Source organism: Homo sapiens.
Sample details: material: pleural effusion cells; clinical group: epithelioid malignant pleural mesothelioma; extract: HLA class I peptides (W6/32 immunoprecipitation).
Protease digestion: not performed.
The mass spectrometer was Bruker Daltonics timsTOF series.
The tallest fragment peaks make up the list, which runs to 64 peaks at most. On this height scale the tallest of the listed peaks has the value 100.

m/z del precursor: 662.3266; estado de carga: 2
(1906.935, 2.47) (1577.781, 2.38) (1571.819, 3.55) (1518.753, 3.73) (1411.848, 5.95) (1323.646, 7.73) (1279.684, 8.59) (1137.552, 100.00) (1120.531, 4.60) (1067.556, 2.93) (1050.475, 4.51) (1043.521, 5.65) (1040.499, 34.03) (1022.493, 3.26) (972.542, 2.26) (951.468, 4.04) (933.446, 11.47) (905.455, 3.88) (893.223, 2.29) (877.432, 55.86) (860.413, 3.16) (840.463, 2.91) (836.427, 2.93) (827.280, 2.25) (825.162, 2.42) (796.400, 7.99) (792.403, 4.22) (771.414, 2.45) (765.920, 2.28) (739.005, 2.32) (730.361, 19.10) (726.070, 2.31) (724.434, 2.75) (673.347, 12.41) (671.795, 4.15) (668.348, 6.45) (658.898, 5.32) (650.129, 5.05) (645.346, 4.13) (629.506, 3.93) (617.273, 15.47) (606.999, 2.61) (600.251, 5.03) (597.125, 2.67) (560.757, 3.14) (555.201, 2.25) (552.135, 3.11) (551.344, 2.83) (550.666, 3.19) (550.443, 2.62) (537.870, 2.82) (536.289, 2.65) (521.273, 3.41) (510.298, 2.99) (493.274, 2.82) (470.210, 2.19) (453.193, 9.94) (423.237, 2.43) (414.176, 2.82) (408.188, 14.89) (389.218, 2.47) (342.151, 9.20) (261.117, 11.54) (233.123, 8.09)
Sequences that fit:
#1 SVPYFLFQHW [confident]
Modified residues: none; Bonds covered: 7 of 9; Precursor neutral mass: 1322.639 Da
Marked peaks: 233.123 is internal-PY-CO, 261.117 is internal-PY, 342.151 is y2, 389.218 is internal-LFQ, 408.188 is internal-PYF, 453.193 is y3-NH3, 470.210 is y3, 521.273 is internal-PYFL, 536.289 is internal-FLFQ, 560.757 is y8-NH3²⁺, 600.251 is y4-NH3, 617.273 is y4, 668.348 is internal-PYFLF, 730.361 is y5, 796.400 is internal-PYFLFQ, 836.427 is b7-H2O, 860.413 is y6-NH3, 877.432 is y6, 1040.499 is y7, 1120.531 is y8-NH3, 1137.552 is y8, 1323.646 is precursor